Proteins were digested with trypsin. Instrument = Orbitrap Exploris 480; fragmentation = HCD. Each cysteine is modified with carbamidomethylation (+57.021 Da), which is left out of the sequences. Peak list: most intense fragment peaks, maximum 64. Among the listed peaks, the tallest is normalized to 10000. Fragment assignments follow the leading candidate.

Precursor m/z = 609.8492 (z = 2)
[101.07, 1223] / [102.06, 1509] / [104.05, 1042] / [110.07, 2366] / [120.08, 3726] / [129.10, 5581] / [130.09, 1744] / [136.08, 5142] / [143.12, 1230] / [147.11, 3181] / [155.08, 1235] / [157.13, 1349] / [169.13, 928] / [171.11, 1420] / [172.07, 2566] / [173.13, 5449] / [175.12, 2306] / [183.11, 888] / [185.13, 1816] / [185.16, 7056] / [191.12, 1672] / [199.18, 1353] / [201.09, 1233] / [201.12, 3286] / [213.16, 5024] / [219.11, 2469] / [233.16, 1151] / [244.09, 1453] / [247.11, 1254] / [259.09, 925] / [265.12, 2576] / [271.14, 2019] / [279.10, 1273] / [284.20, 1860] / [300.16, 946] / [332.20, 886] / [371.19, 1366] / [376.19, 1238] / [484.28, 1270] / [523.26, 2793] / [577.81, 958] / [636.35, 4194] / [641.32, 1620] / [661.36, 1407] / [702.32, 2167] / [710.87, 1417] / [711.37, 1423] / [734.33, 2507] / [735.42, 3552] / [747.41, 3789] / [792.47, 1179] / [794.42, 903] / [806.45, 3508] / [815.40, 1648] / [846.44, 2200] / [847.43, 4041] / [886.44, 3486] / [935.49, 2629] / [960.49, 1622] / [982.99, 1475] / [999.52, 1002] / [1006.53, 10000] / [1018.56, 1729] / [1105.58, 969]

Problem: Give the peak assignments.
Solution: {"102.06": "imm(E)", "120.08": "imm(F)", "175.12": "y(1)", "185.16": "a(2)", "213.16": "b(2)", "284.20": "b(3)", "300.16": "int. VAE", "371.19": "int. VAEA", "376.19": "y(4)", "523.26": "y(5)", "636.35": "y(6)", "806.45": "y(8)", "935.49": "y(9)", "1006.53": "y(10)"}

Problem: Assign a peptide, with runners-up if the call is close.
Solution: IVAEAVIFGSGR
Certainty: 0.99

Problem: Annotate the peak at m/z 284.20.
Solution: The peak at m/z 284.20 is b(3): the first 3 residues (IVA), charge 1+.

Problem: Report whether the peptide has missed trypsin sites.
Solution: None were missed.